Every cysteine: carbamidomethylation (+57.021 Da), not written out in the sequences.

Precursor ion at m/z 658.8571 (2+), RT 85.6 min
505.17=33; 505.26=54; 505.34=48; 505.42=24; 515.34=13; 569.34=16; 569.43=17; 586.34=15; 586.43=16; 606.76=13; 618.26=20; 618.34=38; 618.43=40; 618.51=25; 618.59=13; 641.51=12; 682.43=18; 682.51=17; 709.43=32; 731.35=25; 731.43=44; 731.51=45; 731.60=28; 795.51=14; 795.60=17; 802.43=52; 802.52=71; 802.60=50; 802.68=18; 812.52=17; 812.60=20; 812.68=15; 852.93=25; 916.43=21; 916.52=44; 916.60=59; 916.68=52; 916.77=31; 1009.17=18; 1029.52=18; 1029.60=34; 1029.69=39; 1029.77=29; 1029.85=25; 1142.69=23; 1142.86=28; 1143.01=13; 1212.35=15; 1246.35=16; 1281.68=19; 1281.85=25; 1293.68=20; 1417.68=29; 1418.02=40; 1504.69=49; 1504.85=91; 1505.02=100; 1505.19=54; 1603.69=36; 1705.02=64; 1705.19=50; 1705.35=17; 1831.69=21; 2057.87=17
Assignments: 802.52 y_7 | 916.60 y_8 | 505.26 y_4 | 731.51 y_6 | 618.43 y_5 | 1029.69 y_9 | 1142.86 y_10 | 812.60 b_8 | 682.43 b_7-NH3 | 569.43 b_6-NH3 | 795.60 b_8-NH3 | 586.43 b_6 | 515.34 b_5
Sequence: SSILNALINEDK - 90%
Mass error: +1.0 ppm; Cleavages seen: 7 of 11; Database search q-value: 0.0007; Measured neutral mass: 1315.700 Da; Residues the ladder does not order: N9-K12

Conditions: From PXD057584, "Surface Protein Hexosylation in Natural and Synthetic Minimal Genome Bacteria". Species in the dataset: Mycoplasmoides genitalium G37 and Mycoplasma mycoides subsp. capri str. GM12. Conditions of this sample: strain: JCVI-Syn3A; material: membrane-enriched cell fraction; genotype: synthetic minimal genome; medium: SP4 medium with 3 mg/mL maltose; time: stationary phase; extract: trypsin/Lys-C digest, C18 cleanup. The protease here was trypsin. Analysis was carried out on LTQ Orbitrap Velos Pro. Fragment masses are of low resolution, good to about 0.5 m/z.